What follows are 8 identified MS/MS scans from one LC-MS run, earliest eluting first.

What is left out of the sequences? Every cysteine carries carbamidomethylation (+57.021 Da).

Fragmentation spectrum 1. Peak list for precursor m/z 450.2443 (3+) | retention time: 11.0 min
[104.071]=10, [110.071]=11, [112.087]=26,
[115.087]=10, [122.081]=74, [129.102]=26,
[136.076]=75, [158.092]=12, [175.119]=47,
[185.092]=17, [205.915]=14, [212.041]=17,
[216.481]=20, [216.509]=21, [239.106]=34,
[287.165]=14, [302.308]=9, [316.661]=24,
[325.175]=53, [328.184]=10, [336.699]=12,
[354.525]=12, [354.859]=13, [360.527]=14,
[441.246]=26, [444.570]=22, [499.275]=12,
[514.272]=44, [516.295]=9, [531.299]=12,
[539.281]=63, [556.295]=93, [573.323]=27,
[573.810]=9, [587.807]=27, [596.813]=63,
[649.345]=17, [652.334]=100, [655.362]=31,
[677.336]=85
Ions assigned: 175.12: y(1), 516.30: y(4), 573.32: y(5), 287.17: y(5)++, 336.70: y(6)++, 539.28: y(10)++, 514.27: b(5), 677.34: b(6), 587.81: b(11)++, 158.09: y(1)-NH3, 499.28: y(4)-NH3, 556.30: y(5)-NH3, 655.36: y(6)-NH3, 328.18: y(6)-NH3++, 649.35: a(6), 444.57: precursor-NH3+++, 112.09: imm R-NH3, 136.08: imm Y
Sequences that fit:
  SR[Dimethyl]GQGYVGGQRR (strong)
Elemental formula: C55H93N23O17; Organism: Homo sapiens

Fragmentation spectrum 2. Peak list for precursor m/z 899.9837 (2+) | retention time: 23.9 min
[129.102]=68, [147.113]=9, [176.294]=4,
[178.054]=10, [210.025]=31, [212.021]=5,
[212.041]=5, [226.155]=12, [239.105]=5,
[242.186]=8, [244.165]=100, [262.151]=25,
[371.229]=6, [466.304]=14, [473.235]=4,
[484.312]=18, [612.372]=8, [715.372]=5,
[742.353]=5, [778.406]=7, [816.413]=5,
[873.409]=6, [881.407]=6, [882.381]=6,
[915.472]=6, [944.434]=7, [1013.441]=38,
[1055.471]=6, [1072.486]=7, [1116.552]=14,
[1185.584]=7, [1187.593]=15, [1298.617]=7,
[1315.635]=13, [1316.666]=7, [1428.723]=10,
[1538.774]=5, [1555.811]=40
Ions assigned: 147.11: y(1), 244.17: y(2), 473.24: y(4), 715.37: y(6), 816.41: y(7), 915.47: y(8), 1116.55: y(10), 1187.59: y(11), 1315.64: y(12), 1428.72: y(13), 371.23: b(3), 484.31: b(4), 612.37: b(5), 1555.81: b(14), 778.41: b(14)++, 129.10: y(1)-H2O, 226.16: y(2)-H2O, 1298.62: y(12)-NH3, 466.30: b(4)-H2O, 1538.77: b(14)-NH3, 242.19: LK internal
Sequences that fit:
  [Acetyl]-SLKLQASNVTNKNDPK (strong)
Elemental formula: C76H131N23O27; Organism: Homo sapiens

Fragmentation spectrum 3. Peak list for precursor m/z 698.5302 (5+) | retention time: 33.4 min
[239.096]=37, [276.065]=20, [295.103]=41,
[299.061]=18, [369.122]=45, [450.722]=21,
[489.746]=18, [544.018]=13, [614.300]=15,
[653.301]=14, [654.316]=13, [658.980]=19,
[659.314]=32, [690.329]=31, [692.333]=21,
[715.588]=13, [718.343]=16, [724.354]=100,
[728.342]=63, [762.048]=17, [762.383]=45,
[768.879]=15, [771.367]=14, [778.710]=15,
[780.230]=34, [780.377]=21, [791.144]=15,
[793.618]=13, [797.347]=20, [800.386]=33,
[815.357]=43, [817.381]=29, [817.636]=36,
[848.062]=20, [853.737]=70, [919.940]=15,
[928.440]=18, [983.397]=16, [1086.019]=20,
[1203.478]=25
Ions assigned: 614.30: y(6), 728.34: y(7), 489.75: y(9)++, 690.33: y(12)++, 658.98: y(17)+++, 1086.02: y(19)++, 724.35: y(19)+++, 762.05: y(20)+++, 800.39: y(21)+++, 853.74: y(22)+++, 815.36: b(7), 928.44: b(8), 1203.48: b(10), 797.35: b(7)-H2O, 276.07: CD internal, 659.31: y(17)+++ M+1, 762.38: y(20)+++ M+1
Sequences that fit:
  GYPHLCSICDLPVHSNKEWSQHINGASHSR selected as M+2 (strong)
Elemental formula: C149H224N48O46S2; Organism: Homo sapiens

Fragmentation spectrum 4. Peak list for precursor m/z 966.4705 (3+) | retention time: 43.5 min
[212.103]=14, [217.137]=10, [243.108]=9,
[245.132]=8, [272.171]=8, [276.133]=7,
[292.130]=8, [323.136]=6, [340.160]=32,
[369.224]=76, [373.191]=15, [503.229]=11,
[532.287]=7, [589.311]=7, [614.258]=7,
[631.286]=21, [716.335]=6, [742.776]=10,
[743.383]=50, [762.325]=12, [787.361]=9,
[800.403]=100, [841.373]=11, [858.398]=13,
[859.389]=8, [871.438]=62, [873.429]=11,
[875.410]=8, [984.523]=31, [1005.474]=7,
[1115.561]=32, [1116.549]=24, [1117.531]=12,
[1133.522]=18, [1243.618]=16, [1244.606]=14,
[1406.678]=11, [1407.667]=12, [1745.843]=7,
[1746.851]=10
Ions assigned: 272.17: y(2), 369.22: y(3), 532.29: y(4), 589.31: y(5), 743.38: y(7), 800.40: y(8), 871.44: y(9), 984.52: y(10), 1115.56: y(11), 1243.62: y(12), 1406.68: y(13), 245.13: b(2), 373.19: b(3), 716.34: b(6), 787.36: b(7), 858.40: b(8), 1005.47: b(9), 1133.52: b(10), 841.37: b(8)-NH3, 217.14: a(2), 212.10: GPG internal, 243.11: QN internal, 276.13: FQ internal, 292.13: QY internal
Sequences that fit:
  MLQTQNAAFQP[Oxidation]NQYQMLAGPGGYPPR selected as M+3 (strong)
Elemental formula: C127H192N36O38S2; Organism: Homo sapiens

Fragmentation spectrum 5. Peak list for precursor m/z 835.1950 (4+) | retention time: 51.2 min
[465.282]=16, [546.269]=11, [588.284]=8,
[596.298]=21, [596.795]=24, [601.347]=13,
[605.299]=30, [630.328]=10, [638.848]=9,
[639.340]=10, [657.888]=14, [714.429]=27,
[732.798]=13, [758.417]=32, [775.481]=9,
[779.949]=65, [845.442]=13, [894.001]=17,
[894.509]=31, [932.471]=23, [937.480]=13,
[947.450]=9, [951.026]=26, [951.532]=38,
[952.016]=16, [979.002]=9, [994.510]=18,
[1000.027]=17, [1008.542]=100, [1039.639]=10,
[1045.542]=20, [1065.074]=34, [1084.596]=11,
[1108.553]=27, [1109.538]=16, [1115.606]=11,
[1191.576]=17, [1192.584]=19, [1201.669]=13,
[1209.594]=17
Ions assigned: 758.42: y(7), 845.44: y(8), 932.47: y(9), 1201.67: y(11), 601.35: y(11)++, 657.89: y(12)++, 714.43: y(13)++, 779.95: y(14)++, 894.00: y(16)++, 951.03: y(17)++, 1008.54: y(18)++, 1065.07: y(19)++, 1115.61: y(20)++, 465.28: b(4), 937.48: b(8), 994.51: b(9), 1108.55: b(10), 1209.59: b(11), 605.30: b(11)++, 1000.03: y(18)-NH3++, 546.27: b(10)-NH3++, 1191.58: b(11)-H2O, 1192.58: b(11)-NH3, 596.30: b(11)-H2O++, 596.80: b(11)-NH3++, 947.45: b(17)-NH3++, 894.51: y(16)++ M+1, 951.53: y(17)++ M+1
Sequences that fit:
  IITHPNFNGNTLDNDIMLIK[Dimethyl]LSSPATLNSR (strong)
Elemental formula: C146H241N41O46S; Organism: Sus scrofa

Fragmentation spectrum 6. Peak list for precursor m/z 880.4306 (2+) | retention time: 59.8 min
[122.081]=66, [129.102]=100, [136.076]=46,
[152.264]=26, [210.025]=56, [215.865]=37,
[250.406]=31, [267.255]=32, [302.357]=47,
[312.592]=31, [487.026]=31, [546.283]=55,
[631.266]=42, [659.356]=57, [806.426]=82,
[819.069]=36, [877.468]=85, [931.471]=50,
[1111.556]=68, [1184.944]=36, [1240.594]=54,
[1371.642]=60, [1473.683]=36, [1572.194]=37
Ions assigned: 546.28: y(5), 659.36: y(6), 806.43: y(7), 877.47: y(8), 1111.56: y(10), 1240.59: y(11), 1371.64: y(12), 631.27: b(6)-H2O
Sequences that fit:
  SSLTMESFAFLWAGGR (strong)
Elemental formula: C80H118N20O23S; Organism: Homo sapiens

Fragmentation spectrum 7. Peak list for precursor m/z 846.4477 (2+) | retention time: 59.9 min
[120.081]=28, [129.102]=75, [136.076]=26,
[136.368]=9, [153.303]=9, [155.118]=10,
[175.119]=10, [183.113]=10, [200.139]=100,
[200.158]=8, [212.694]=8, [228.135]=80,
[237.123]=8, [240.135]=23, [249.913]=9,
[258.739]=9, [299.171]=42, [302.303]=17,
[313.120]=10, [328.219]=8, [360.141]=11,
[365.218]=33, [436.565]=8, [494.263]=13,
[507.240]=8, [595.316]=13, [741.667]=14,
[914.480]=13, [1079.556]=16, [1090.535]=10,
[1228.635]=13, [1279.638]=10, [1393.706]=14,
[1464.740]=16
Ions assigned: 237.12: y(2), 365.22: y(3), 494.26: y(4), 1079.56: y(9), 1393.71: y(12), 1464.74: y(13), 228.14: b(2), 299.17: b(3), 595.32: b(6)-H2O, 200.14: a(2), 360.14: TEE internal, 120.08: imm F
Sequences that fit:
  NLANTVTEEILEKAF (strong)
Elemental formula: C75H122N18O26; Organism: Homo sapiens

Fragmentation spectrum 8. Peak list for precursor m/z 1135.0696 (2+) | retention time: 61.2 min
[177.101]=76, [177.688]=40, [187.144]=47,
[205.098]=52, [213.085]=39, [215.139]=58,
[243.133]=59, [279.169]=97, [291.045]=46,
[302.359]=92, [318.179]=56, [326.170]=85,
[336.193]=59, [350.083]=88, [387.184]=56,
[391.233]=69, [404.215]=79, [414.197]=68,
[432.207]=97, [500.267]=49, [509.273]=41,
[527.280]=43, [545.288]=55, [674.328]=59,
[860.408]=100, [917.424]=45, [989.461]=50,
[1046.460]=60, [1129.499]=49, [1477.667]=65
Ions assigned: 279.17: y(2), 336.19: y(3), 432.21: b(5), 545.29: b(6), 674.33: b(7), 860.41: b(8), 989.46: b(9), 1477.67: b(14), 318.18: y(3)-H2O, 414.20: b(5)-H2O, 527.28: b(6)-H2O, 404.22: a(5), 387.18: SDAL internal
Sequences that fit:
  SSSGLLEWESKSDALETLGFL (strong)
Elemental formula: C101H157N23O36; Organism: Homo sapiens

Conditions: Biological source: Homo sapiens. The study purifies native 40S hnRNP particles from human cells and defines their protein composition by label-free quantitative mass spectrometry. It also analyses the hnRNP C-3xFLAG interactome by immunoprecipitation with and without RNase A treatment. Cleaved with trypsin.